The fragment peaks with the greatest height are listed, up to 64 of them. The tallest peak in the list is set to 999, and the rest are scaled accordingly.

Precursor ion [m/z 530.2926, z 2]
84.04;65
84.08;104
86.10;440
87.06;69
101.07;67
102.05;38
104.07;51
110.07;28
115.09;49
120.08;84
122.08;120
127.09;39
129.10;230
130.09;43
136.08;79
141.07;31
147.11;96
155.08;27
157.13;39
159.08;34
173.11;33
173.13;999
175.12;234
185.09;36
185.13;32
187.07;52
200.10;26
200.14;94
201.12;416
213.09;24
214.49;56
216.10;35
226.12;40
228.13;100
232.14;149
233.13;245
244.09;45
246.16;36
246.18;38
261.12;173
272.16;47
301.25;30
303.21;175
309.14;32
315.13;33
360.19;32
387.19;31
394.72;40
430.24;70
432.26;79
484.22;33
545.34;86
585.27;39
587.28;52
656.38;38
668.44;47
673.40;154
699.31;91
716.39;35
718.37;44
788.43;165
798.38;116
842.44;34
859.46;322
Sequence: SLADQLEKR
Confidence in the match: confident, 99%
Theoretical neutral mass: 1058.5720 Da
Error: -1.3 ppm
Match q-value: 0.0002
Observed mass: 1058.571 Da
Interpreted peaks: y1 (175.12) | y2 (303.21) | y3 (432.26) | y4 (545.34) | y5 (673.40) | y6 (788.43) | y6 2+ (394.72) | y7 (859.46) | y7 2+ (430.24) | b2 (201.12) | b3 (272.16) | b4 (387.19) | y7-NH3 (842.44) | a2 (173.13) | int LA-CO (157.13) | int AD-CO (159.08) | int LA (185.13) | int AD (187.07) | int DQ-CO (216.10) | int DQ (244.09) | int ADQ (315.13) | imm. E-H2O (84.04) | imm. K-NH3 (84.08) | imm. L/I (86.10) | imm. Q (101.07) | imm. E (102.05)

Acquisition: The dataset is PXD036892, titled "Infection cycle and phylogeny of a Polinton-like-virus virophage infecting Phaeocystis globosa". Sample details: method: Q Exactive HF. Proteolysis: trypsin. Fragmentation = HCD.